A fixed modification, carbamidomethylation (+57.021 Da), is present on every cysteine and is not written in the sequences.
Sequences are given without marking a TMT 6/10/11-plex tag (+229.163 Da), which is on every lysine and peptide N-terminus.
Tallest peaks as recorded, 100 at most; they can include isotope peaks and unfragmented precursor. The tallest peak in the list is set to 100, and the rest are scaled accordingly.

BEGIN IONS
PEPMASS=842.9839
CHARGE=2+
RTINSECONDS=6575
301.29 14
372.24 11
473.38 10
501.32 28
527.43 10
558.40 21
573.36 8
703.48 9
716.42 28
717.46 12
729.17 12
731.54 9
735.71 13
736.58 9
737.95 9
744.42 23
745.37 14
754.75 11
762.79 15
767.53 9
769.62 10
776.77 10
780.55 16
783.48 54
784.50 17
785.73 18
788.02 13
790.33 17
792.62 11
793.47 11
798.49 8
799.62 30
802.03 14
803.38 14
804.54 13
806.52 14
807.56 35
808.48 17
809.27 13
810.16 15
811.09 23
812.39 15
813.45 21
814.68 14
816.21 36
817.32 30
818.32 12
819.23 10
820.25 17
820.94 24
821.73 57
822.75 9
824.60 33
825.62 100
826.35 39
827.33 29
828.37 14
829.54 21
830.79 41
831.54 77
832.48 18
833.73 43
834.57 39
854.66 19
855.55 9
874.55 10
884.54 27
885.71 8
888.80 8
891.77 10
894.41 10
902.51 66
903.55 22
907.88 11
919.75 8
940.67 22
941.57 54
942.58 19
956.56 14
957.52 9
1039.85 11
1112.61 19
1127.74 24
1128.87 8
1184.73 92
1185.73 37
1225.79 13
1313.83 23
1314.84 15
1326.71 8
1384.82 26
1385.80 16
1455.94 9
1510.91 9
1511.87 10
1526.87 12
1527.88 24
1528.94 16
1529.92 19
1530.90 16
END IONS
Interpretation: AAEGWSAPILTLAR
Certainty: secure
Mods: only the fixed ones
Elemental formula: C74[13C]4H126N19[15N]O21
Calculated mass: 1683.9511 Da
Error: +1.3 ppm
Matched intensity: 44%
Bonds covered: 11 of 13
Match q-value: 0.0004
Neutral mass: 1683.953 Da
Fragment assignments:
301.29	b1
372.24	b2
473.38	a3
501.32	b3
558.40	b4
573.36	y5
716.42	a5
744.42	b5
745.37	b5+i
783.48	y7
784.50	y7+i
803.38	a6
813.45	b6-18
831.54	b6
832.48	b6+i
833.73	prec-18^2
854.66	y8
855.55	y8+i
884.54	b7-18
885.71	b7-18+i
902.51	b7
903.55	b7+i
941.57	y9
942.58	y9+i
1112.61	b9
1127.74	y10
1128.87	y10+i
1184.73	y11
1185.73	y11+i
1225.79	b10
1313.83	y12
1314.84	y12+i
1326.71	b11
1384.82	y13
1385.80	y13+i
1510.91	b13
1511.87	b13+i

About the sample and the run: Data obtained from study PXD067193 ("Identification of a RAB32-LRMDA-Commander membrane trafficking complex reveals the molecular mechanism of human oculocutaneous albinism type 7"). The analysed material came from Homo sapiens. Digestion was done with trypsin. Acquired with CID fragmentation. Fragment tolerance: 0.5 m/z.